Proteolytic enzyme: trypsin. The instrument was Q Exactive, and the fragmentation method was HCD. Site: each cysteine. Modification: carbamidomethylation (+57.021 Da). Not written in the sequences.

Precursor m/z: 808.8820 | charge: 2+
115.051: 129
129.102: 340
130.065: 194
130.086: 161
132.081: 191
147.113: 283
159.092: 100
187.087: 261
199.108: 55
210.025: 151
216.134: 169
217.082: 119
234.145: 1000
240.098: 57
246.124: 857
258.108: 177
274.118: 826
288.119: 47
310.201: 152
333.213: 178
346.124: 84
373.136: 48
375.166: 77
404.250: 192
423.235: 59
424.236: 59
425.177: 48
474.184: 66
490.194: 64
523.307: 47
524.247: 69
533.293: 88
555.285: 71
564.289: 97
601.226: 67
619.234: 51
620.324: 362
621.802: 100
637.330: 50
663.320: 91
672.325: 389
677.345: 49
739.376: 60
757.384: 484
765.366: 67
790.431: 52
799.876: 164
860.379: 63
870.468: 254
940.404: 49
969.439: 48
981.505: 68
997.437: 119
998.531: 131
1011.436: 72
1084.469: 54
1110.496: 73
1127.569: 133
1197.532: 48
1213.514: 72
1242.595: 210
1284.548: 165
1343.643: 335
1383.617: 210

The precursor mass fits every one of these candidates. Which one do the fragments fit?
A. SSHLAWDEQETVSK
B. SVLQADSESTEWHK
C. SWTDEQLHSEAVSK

Choice C, SWTDEQLHSEAVSK.

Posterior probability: 0.99
Annotation:
129.102: y1-H2O
130.086: y1-NH3
147.113: y1
159.092: W immonium
216.134: y2-H2O
217.082: internal-TD
234.145: y2
240.098: internal-EQ-H2O
246.124: a2
258.108: internal-EQ
274.118: b2
288.119: internal-SEA
333.213: y3
346.124: internal-TDE
373.136: internal-DEQ
375.166: b3
404.250: y4
425.177: internal-HSEA
474.184: internal-TDEQ
490.194: b4
533.293: y5
555.285: y10-H2O 2+
564.289: y10 2+
601.226: b5-H2O
619.234: b5
620.324: y6
621.802: y11 2+
663.320: y12-H2O 2+
672.325: y12 2+
739.376: y7-H2O
757.384: y7
765.366: y13 2+
799.876: precursor-H2O 2+
860.379: b7
870.468: y8
969.439: a8
981.505: y9-NH3
997.437: b8
998.531: y9
1084.469: b9
1127.569: y10
1213.514: b10
1242.595: y11
1284.548: b11
1343.643: y12
1383.617: b12